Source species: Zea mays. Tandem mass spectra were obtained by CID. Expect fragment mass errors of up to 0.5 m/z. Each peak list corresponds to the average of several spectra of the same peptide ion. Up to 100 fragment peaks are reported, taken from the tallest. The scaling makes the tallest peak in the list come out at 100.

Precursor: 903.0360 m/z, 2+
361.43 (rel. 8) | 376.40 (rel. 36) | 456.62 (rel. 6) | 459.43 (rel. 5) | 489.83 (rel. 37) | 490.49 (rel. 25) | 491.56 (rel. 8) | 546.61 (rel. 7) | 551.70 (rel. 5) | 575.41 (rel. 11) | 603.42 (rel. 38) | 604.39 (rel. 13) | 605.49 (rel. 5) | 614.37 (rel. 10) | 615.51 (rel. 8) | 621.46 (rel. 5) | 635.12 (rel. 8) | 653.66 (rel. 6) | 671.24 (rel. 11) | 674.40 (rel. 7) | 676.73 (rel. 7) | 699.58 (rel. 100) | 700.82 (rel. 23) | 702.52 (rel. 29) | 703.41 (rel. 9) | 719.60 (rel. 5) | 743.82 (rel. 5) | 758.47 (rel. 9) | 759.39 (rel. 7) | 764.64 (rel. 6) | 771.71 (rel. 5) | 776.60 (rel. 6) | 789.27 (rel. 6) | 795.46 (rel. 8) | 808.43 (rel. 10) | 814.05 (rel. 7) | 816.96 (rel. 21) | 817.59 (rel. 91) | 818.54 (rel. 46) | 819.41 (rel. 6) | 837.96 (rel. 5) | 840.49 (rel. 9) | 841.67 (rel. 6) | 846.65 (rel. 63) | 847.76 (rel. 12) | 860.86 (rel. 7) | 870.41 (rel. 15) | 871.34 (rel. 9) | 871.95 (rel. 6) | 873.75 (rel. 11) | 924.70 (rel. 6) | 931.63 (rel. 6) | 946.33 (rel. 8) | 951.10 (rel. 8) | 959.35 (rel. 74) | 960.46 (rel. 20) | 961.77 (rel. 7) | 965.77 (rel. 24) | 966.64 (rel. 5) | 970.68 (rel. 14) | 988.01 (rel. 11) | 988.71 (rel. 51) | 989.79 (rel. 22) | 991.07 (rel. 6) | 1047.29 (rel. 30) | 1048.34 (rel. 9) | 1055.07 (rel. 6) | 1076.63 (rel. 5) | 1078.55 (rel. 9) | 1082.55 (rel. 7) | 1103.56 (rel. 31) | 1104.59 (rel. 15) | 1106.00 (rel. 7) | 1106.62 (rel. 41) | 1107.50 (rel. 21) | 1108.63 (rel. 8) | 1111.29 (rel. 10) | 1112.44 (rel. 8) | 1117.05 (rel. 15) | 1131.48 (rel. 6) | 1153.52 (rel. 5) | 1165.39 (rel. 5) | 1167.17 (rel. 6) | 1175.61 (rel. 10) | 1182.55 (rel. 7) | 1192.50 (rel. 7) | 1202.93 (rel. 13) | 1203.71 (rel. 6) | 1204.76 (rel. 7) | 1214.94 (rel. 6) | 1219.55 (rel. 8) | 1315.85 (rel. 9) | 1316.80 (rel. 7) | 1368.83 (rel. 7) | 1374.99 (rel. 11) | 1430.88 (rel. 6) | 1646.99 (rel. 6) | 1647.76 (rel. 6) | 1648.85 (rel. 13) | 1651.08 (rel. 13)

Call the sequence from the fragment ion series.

Taking the precursor at m/z 903.0360 with its charge of 2+, we get a neutral mass of 1804.057 Da.

y series, C-terminal residue first, counted from water plus a proton (19.018):
y1 376.40: +357.38 = K(+229.16)
y(n) 699.58: +323.18 = a gap, perhaps H + W
y(n) 846.65: +147.07 = F
y(n) 988.71: +142.06 = tentatively A + A
y(n) 1103.56: +114.85 = D
y(n) 1202.93: +99.37 = V
y(n) 1315.85: +112.92 = L/I
From the end of the y ladder to the whole peptide (MH+): 489.21 = a gap, perhaps E + M, or F + L/I, or L/I + M(+15.99), or P + Y, after taking off the terminal +229.16

The b ladder begins at 1.007 (a proton) and is read from the N-terminus:
b1 361.43: +360.42 = M with the terminal +229.16
b2 490.49: +129.06 = E
b3 603.42: +112.93 = L/I
b4 702.52: +99.10 = V
b5 817.59: +115.07 = D
b7 959.35: +141.76 = tentatively A + A
b8 1106.62: +147.27 = F

Putting the steps together: [TMT6plex]-MELVD[141.76 Da]F[323.18 Da]K[TMT6plex]. This is not a full sequence. L stands for leucine or isoleucine, which have the same mass.

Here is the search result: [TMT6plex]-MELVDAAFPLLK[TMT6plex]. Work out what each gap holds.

AA accounts for the 141.76 gap (calc. 142.074).
PLL accounts for the 323.18 gap (calc. 323.221).
Its calculated mass is 1804.057 Da, and the precursor gives 1804.057.

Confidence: 99%
Ion assignments: [(376.40, "y1"), (699.58, "y4"), (846.65, "y5"), (459.43, "y6++"), (988.71, "y7"), (1103.56, "y8"), (1202.93, "y9"), (1315.85, "y10"), (361.43, "b1"), (490.49, "b2"), (603.42, "b3"), (702.52, "b4"), (817.59, "b5"), (959.35, "b7"), (1106.62, "b8"), (870.41, "b6-H2O"), (575.41, "a3"), (674.40, "a4"), (931.63, "a7"), (491.56, "b2 M+1"), (604.39, "b3 M+1"), (703.41, "b4 M+1"), (818.54, "b5 M+1"), (847.76, "y5 M+1"), (871.34, "b6-H2O M+1"), (960.46, "b7 M+1"), (989.79, "y7 M+1"), (1104.59, "y8 M+1"), (1107.50, "b8 M+1")]